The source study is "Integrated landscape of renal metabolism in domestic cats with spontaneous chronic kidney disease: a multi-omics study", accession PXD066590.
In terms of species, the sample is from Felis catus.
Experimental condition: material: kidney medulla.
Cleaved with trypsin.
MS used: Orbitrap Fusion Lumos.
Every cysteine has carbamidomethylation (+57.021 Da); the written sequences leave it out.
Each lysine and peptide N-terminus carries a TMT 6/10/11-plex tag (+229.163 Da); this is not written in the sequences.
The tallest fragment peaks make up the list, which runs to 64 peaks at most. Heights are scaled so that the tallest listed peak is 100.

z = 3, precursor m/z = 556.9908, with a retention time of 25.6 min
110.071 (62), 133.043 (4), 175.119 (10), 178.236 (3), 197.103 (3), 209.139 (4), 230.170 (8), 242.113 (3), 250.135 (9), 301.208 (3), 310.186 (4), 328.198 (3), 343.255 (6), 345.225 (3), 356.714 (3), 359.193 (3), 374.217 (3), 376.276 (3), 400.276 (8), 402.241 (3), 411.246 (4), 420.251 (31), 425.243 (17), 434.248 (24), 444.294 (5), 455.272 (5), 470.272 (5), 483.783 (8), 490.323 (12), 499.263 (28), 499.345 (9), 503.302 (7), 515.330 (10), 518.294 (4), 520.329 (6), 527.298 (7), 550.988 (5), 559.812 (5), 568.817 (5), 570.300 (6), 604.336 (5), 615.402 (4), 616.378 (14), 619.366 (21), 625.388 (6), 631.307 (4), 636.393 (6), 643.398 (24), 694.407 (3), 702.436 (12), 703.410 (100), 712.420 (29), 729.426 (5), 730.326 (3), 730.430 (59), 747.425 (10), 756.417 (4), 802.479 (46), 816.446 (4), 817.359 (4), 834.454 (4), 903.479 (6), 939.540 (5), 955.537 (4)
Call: AVVGSSHVSTAVAVR
P(correct): 0.99
Intensity explained: 68%; Bonds covered: 12 of 14; Order taken from the database: G4-S5, A13-V14
Peak labels:
  703.410 y7+
  110.071 imm H
  730.430 b6+
  802.479 y8+
  712.420 b6-H2O+
  643.398 b5+
  434.248 b7++
  425.243 b7-H2O++
  616.378 y6+
  702.436 a6+
  175.119 y1+
  515.330 y5+
  499.345 b3+
  400.276 b2+
  230.170 intact tag
  483.783 b8++
  527.298 b9++
  625.388 b5-H2O+
  444.294 y4+
  604.336 b11-H2O++
  550.988 precursor-H2O+++
  568.817 b10-H2O++
  939.540 y9+
  470.272 y9++
  518.294 b9-H2O++
  615.402 a5+
  359.193 int. VSTA
  301.208 b1+
  345.225 y3+
  328.198 y3-NH3+